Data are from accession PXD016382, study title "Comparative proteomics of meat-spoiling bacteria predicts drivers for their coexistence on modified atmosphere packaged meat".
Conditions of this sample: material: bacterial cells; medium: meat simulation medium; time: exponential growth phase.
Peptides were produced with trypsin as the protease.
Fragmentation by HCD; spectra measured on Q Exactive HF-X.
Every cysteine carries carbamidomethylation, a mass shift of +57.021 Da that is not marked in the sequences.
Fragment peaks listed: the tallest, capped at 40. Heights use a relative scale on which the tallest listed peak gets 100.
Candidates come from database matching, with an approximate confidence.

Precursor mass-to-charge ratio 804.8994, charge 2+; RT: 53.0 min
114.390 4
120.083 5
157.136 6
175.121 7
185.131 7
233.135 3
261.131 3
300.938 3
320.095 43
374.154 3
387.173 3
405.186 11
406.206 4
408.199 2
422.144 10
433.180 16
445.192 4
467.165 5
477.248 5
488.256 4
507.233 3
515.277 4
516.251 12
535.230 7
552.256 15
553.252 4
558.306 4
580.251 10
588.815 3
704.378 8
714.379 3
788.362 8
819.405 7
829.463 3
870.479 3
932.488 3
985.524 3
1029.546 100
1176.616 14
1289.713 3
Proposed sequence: GDM[Oxidation]LFPIDQVASSGR [secure, 99%]
Molecular formula: C68H109N19O24S; Theoretical neutral mass: 1607.7614 Da; Bond coverage: 9 of 14; Species: Carnobacterium maltaromaticum; Measured neutral mass: 1607.784 Da; Order not fixed by the main ion series: G1-M3, Q9-V10, S12-G14
Interpreted peaks: 120.083 is immonium F | 175.121 is y1 | 233.135 is M[Oxidation]L-CO internal | 261.131 is M[Oxidation]L internal | 320.095 is b3 | 405.186 is a4 | 406.206 is y4 | 408.199 is M[Oxidation]LF internal | 433.180 is b4 | 477.248 is y5 | 515.277 is y10^2 | 516.251 is b5-CH4SO | 552.256 is a5 | 558.306 is y6-H2O | 580.251 is b5 | 588.815 is y11^2 | 704.378 is y7 | 819.405 is y8 | 932.488 is y9 | 1029.546 is y10 | 1176.616 is y11 | 1289.713 is y12